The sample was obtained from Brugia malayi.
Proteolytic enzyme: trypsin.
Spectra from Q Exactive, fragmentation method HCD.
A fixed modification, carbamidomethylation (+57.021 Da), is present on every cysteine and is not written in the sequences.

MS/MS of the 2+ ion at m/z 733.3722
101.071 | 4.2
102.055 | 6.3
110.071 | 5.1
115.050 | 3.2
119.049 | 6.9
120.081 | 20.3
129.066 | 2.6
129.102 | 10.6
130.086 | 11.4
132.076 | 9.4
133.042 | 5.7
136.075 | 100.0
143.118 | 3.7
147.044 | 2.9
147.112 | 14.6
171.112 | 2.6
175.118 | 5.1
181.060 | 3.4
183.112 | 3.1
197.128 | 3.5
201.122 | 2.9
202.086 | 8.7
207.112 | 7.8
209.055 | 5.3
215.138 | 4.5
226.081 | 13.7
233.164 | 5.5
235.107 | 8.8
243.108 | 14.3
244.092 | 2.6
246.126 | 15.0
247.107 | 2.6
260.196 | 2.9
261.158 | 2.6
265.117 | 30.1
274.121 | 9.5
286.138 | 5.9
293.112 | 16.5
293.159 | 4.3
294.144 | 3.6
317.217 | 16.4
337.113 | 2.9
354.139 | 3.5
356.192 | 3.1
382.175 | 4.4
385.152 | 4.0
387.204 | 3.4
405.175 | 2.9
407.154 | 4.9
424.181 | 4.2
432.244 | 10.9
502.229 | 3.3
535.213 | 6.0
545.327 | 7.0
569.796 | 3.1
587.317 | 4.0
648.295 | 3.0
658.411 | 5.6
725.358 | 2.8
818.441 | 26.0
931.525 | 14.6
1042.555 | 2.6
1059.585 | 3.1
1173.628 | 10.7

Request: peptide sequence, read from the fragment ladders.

Neutral mass 1464.730 Da (precursor m/z 733.3722, 2+).

y series from the C-terminal end, starting value H2O + H+ (19.018):
y1 147.112: +128.094 = K
y2 260.196: +113.084 = L/I
y3 317.217: +57.021 = G
y4 432.244: +115.027 = maybe D
y5 545.327: +113.083 = L/I
y6 658.411: +113.084 = L/I
y7 818.441: +160.030 = C(+57.02)
y8 931.525: +113.084 = L/I
y9 1059.585: +128.060 = Q
y10 1173.628: +114.043 = N
Delta mass, final y ion to intact peptide (MH+): 292.11 = a gap that fits E + Y (order open)

Reading the b ions from the N-terminus, with a proton (1.007) as the start:
b2 293.112: +292.105 = a gap that fits E + Y (order open)
b3 407.154: +114.042 = N
b4 535.213: +128.059 = Q
b5 648.295: +113.082 = L/I

That gives <gap 292.105>NQLCLL<gap 115.027>GLK; these steps do not settle the rest. Read L as L or I.

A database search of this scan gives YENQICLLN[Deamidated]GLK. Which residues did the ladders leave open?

YE weighs 292.106, for the gap of 292.105.
N[Deamidated] weighs 115.027, for the gap of 115.027.
The peptide's calculated mass is 1464.728 Da.

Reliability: very high
Matched peaks: 101.071 (immonium Q) | 102.055 (immonium E) | 129.102 (y1-H2O+) | 130.086 (y1-NH3+) | 133.042 (immonium C(cam)) | 136.075 (immonium Y) | 143.118 (int(GL-CO)) | 147.112 (y1+) | 171.112 (int(GL)) | 226.081 (int(EN-H2O)) | 243.108 (int(NQ)) | 244.092 (int(EN)) | 246.126 (int(IC-CO)) | 260.196 (y2+) | 265.117 (a2+) | 274.121 (int(IC)) | 286.138 (int(LN[Deamidated]G)) | 293.112 (b2+) | 317.217 (y3+) | 356.192 (int(NQI)) | 387.204 (int(ICL)) | 407.154 (b3+) | 432.244 (y4+) | 502.229 (int(CLLN[Deamidated])) | 535.213 (b4+) | 545.327 (y5+) | 587.317 (y10++) | 648.295 (b5+) | 658.411 (y6+) | 818.441 (y7+) | 931.525 (y8+) | 1042.555 (y9-NH3+) | 1059.585 (y9+) | 1173.628 (y10+)